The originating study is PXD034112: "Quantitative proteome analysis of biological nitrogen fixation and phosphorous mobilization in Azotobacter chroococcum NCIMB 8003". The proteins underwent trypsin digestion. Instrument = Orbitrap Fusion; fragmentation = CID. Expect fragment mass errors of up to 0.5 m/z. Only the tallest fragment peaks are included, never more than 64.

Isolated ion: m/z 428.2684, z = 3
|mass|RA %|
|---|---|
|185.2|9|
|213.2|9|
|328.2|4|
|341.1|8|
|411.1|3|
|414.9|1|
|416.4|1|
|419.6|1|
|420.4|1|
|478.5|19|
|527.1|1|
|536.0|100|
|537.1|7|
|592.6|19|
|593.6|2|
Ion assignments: [(478.5, "y8++"), (536.0, "y9++ +D"), (592.6, "y10++ +L"), (213.2, "b2+ +VL"), (328.2, "b3+ +D"), (185.2, "a2+")]
Putative IDs:
#1 VLDPLVLTKER | 90%
Modified residues: none
Molecular formula: C58H103N15O17
Error: +13.8 ppm
Intensity explained: 86%
Cleavages seen: 3 of 10
Measured neutral mass: 1281.783 Da